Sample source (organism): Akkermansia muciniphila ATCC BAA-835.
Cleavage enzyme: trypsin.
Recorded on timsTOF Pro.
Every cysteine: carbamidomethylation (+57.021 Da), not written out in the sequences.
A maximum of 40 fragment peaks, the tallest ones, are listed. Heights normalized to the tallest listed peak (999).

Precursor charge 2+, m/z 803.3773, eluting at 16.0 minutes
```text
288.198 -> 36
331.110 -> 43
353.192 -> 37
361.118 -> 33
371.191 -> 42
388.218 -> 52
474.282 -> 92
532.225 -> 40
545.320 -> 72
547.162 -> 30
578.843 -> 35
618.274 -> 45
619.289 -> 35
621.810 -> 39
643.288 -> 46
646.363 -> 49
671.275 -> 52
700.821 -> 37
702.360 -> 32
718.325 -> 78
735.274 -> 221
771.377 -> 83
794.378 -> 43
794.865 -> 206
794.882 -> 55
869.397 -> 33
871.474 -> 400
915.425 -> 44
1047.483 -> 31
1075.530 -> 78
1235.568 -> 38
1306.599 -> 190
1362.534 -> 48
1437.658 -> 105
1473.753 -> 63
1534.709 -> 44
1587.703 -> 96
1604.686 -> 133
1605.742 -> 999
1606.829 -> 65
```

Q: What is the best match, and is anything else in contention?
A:
1. AVEACGM(ox)PQTAWLR - almost certain

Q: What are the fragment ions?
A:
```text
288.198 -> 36 y2
331.110 -> 43 ?
353.192 -> 37 ?
361.118 -> 33 int. EAC
371.191 -> 42 b4
388.218 -> 52 ?
474.282 -> 92 y3
532.225 -> 40 ?
545.320 -> 72 y4
547.162 -> 30 ?
578.843 -> 35 ?
618.274 -> 45 ?
619.289 -> 35 ?
621.810 -> 39 ?
643.288 -> 46 ?
646.363 -> 49 y5
671.275 -> 52 b7-CH4SO
700.821 -> 37 ?
702.360 -> 32 ?
718.325 -> 78 y12^2
735.274 -> 221 b7
771.377 -> 83 prec-CH4SO^2
794.378 -> 43 prec-H2O^2
794.865 -> 206 prec-NH3^2
794.882 -> 55 prec-H2O^2 iso1
869.397 -> 33 ?
871.474 -> 400 y7
915.425 -> 44 ?
1047.483 -> 31 ?
1075.530 -> 78 y9
1235.568 -> 38 y10
1306.599 -> 190 y11
1362.534 -> 48 ?
1437.658 -> 105 ?
1473.753 -> 63 ?
1534.709 -> 44 y13
1587.703 -> 96 ?
1604.686 -> 133 ?
1605.742 -> 999 prec
1606.829 -> 65 ?
```

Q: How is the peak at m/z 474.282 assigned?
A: The peak at m/z 474.282 comes from y3, that is, the last 3 residues (WLR), charge 1+.

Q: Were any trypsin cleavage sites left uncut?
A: Count: 0.

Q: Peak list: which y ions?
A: y2, y3, y4, y5, y7, y9, y10, y11, y12 and y13.